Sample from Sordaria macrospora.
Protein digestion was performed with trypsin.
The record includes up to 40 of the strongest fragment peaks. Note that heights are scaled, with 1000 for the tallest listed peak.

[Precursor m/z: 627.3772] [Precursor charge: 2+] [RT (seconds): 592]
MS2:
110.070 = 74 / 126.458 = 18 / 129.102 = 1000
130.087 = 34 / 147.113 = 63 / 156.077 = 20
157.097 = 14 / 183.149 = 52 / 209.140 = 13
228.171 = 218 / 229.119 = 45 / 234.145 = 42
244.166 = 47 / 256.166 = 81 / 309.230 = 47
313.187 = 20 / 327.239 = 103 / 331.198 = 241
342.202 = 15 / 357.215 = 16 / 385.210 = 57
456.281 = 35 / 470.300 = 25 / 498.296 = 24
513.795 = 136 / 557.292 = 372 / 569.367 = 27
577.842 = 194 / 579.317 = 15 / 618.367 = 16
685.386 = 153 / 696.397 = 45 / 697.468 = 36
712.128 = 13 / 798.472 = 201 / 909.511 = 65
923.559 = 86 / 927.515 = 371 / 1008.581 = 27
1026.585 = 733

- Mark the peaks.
  129.102 is y1-H2O, 130.087 is y1-NH3, 147.113 is y1, 228.171 is b2, 229.119 is int. VE, 234.145 is y2, 309.230 is b3-H2O, 313.187 is y3-H2O, 327.239 is b3, 331.198 is y3, 342.202 is int. VEI, 357.215 is int. KVE, 456.281 is b4, 470.300 is int. KVEI, 513.795 is y9 2+, 557.292 is y5, 569.367 is b5, 577.842 is y10 2+, 618.367 is p-H2O 2+, 685.386 is y6, 798.472 is y7, 909.511 is y8-H2O, 923.559 is b8, 927.515 is y8, 1008.581 is y9-H2O, 1026.585 is y9

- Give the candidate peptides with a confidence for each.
  VKVEIKPEPSK
Match probability: 0.99
Could also be: n/a

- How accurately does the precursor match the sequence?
  The theoretical m/z is 627.3768, which gives an error of +0.6 ppm.

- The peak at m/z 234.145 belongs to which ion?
  Peak m/z 234.145 -> y2: the last 2 residues (SK), charge 1+.

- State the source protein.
  Carbohydrate kinase PfkB domain-containing protein (SMACR_00402, A0A8S8ZP86), residues 378 to 388.